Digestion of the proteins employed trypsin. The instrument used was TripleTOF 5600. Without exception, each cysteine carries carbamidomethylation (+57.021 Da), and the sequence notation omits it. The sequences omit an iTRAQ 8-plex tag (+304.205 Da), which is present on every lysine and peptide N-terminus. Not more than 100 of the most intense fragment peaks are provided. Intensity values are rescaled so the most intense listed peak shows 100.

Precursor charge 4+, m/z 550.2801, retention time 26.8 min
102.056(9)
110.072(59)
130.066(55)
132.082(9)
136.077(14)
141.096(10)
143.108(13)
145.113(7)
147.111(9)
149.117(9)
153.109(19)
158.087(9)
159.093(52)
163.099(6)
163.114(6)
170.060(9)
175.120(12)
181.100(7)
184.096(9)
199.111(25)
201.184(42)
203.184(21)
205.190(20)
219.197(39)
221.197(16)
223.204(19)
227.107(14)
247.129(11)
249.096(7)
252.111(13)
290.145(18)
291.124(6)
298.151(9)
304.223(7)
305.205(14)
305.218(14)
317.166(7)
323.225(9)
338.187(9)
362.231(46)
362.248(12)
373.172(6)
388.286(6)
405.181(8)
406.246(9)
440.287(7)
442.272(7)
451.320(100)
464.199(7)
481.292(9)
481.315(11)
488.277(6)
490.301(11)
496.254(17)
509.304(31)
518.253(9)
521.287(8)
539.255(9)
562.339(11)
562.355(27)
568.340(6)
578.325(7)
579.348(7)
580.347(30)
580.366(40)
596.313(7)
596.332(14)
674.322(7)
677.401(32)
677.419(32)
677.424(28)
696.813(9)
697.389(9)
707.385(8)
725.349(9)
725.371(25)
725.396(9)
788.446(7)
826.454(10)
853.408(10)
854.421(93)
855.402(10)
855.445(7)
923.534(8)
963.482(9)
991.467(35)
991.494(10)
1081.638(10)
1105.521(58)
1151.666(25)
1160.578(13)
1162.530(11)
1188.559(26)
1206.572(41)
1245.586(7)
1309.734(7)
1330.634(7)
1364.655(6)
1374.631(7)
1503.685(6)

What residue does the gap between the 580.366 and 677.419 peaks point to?
The gap equals 97.053 and corresponds to proline (P), which has a residue mass of 97.053.

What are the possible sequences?
GFSEEHNTWEPEK, 99%

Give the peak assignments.
imm E (102.056), imm H (110.072), imm W (159.093), int(HN) (252.111), b(1) (362.231), y(1) (451.320), a(2) (481.315), b(2) (509.304), y(2)-H2O (562.355), a(3) (568.340), b(3)-H2O (578.325), y(2) (580.366), b(3) (596.332), y(3) (677.419), b(4) (725.371), y(4)-H2O (788.446), b(5) (854.421), a(6) (963.482), b(6) (991.467), b(7) (1105.521), b(8)-H2O (1188.559), b(8) (1206.572), b(9)-H2O (1374.631), b(10)-H2O (1503.685)

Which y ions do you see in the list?
y1, y2 and y3.

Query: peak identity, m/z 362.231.
m/z 362.231: b(1), the first residue (G), charge 1+.

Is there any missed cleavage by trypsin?
Zero.

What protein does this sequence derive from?
Chromo domain-containing protein (CBX1, A0ABI7ZT00), residues 148 to 160.